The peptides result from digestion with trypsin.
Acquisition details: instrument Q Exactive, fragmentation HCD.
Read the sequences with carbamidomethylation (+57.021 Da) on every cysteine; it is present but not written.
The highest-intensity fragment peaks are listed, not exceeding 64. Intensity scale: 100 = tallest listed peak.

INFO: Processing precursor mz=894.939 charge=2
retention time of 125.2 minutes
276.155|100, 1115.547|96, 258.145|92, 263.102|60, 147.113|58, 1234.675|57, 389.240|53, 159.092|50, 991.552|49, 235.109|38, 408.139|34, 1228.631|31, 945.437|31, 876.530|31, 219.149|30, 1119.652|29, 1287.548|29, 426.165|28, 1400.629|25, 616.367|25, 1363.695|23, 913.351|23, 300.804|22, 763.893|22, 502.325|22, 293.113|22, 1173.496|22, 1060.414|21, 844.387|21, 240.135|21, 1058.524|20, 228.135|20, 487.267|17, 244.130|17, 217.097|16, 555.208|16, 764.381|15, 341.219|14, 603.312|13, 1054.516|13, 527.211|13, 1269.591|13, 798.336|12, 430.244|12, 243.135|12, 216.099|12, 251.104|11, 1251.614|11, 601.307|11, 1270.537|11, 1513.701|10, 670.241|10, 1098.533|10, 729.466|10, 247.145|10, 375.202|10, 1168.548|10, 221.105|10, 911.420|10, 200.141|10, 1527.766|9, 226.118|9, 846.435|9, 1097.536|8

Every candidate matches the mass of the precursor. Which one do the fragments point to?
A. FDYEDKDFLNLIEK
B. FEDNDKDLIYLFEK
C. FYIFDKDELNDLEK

A, namely FDYEDKDFLNLIEK.

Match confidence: confident, 99%
Fragment ions: 147.11: y1, 200.14: int LN-CO, 228.14: int LN, 235.11: a2, 243.14: int IE, 244.13: int DK, 258.15: y2-H2O, 263.10: b2, 276.16: y2, 293.11: int YE, 341.22: int LNL, 375.20: int FLN, 389.24: y3, 408.14: int DYE, 426.17: b3, 430.24: y7-NH3++, 487.27: y8-H2O++, 502.33: y4, 527.21: a4, 555.21: b4, 616.37: y5, 670.24: b5, 763.89: y12++, 798.34: b6, 876.53: y7, 913.35: b7, 991.55: y8, 1060.41: b8, 1119.65: y9, 1173.50: b9, 1234.68: y10, 1270.54: b10-NH3, 1287.55: b10, 1363.70: y11, 1400.63: b11, 1513.70: b12